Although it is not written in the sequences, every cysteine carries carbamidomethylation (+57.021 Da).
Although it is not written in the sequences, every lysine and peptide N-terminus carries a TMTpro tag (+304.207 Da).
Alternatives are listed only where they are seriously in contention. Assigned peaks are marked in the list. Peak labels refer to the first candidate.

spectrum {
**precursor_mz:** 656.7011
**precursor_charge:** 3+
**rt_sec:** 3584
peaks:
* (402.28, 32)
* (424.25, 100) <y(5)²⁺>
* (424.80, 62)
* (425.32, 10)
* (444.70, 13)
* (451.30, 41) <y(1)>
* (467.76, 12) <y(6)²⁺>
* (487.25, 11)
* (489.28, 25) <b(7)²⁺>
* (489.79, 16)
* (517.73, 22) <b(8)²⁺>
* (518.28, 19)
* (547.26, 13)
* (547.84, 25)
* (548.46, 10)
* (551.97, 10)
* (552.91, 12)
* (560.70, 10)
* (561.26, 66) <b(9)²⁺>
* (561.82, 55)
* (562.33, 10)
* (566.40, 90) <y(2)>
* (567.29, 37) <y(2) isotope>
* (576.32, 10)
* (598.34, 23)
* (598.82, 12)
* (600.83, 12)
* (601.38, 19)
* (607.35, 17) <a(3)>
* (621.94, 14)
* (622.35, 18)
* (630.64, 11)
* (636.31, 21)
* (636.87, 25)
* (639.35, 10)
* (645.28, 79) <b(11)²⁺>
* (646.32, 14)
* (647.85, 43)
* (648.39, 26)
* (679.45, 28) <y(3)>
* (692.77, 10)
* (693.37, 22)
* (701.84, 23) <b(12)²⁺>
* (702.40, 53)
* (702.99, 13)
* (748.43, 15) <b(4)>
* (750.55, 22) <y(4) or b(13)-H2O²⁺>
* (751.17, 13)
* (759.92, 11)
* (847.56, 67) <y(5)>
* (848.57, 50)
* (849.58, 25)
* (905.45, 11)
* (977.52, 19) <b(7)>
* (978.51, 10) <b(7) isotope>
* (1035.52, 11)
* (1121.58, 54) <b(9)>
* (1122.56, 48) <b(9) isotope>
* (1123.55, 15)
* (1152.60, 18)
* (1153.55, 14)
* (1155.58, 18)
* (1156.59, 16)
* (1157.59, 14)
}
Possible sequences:
1. ESNITGAGSPALDK, very strong
Modifications: only the fixed ones
Precursor error: -0.3 ppm
Share of listed intensity explained: 47%
Cleavages seen: 7 of 13
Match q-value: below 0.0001
Protein match: Oligopeptide ABC transporter, periplasmic oligopeptide-binding protein OppA (KY5_0067, A0A291Q0Q4)
Residues: 480-493

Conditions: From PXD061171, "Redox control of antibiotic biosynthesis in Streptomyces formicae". Species of origin: Streptomyces formicae. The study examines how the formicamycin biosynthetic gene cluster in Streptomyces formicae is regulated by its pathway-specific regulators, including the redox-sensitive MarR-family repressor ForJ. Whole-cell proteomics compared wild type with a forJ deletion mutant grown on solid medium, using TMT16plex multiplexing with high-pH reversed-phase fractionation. Experimental condition: material: whole-cell biomass; medium: SFM agar; time: 5 days growth. Proteins were digested with trypsin. Instrument and fragmentation method: Orbitrap Eclipse, CID. Fragment masses are of low resolution, good to about 0.5 m/z.